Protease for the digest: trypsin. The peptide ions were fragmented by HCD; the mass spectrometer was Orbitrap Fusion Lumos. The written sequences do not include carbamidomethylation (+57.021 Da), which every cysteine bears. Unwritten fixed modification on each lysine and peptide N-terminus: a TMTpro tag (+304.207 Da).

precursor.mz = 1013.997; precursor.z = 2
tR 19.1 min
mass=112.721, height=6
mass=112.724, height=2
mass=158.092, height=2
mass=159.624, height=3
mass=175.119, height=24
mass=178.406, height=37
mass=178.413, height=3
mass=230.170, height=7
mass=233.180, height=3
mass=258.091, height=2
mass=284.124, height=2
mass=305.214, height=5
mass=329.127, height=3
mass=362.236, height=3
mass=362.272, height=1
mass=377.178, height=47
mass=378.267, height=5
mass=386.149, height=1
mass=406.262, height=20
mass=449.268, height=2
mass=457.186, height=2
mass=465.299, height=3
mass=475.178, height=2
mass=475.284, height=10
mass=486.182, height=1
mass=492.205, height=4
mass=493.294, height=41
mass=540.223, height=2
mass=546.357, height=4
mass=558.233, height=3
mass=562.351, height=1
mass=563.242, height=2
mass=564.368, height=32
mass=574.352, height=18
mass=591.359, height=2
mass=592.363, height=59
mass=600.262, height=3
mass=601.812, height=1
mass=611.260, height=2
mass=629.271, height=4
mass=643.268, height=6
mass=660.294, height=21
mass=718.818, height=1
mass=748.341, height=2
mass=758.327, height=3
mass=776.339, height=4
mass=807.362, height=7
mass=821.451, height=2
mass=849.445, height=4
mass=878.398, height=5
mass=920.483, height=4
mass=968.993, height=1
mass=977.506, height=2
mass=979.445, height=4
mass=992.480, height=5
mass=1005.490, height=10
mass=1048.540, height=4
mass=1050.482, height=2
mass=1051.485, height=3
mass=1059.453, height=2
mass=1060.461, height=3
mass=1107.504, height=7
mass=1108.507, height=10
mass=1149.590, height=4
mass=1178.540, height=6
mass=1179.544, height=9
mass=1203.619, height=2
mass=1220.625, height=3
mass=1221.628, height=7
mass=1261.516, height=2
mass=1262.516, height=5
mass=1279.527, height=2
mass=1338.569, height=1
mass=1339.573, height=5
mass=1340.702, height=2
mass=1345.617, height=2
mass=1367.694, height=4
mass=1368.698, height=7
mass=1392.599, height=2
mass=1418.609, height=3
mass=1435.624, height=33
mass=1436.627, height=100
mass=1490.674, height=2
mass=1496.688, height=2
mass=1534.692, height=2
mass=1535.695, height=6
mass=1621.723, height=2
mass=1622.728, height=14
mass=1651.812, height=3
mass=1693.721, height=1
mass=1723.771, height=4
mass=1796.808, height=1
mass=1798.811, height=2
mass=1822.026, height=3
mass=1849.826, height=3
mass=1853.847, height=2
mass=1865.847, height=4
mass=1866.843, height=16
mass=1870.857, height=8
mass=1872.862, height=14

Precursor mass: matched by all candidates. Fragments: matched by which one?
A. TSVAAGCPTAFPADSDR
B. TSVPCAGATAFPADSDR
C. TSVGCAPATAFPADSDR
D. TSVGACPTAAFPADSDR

Answer: B, TSVPCAGATAFPADSDR.

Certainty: 0.99
Interpreted peaks:
158.09 y1-NH3
175.12 y1
258.09 int PC
284.12 int PAD
305.21 tag ion
329.13 int PCA
377.18 y3
378.27 a1
386.15 int PCAG
406.26 b1
457.19 int PCAGA
465.30 a2
475.18 y4-NH3
475.28 b2-H2O
486.18 int PADSD
492.21 y4
493.29 b2
558.23 int PCAGAT
563.24 y5
564.37 a3
574.35 b3-H2O
592.36 b3
643.27 y6-NH3
660.29 y6
807.36 y7
821.45 a5
849.45 b5
878.40 y8
920.48 b6
977.51 b7
979.45 y9
1005.49 p-NH3 2+
1048.54 b8
1050.48 y10
1051.49 y10 M+1
1107.50 y11
1149.59 b9
1178.54 y12
1220.63 b10
1338.57 y13
1367.69 b11
1368.70 b11 M+1
1418.61 y14-NH3
1435.62 y14
1534.69 y15
1621.72 y16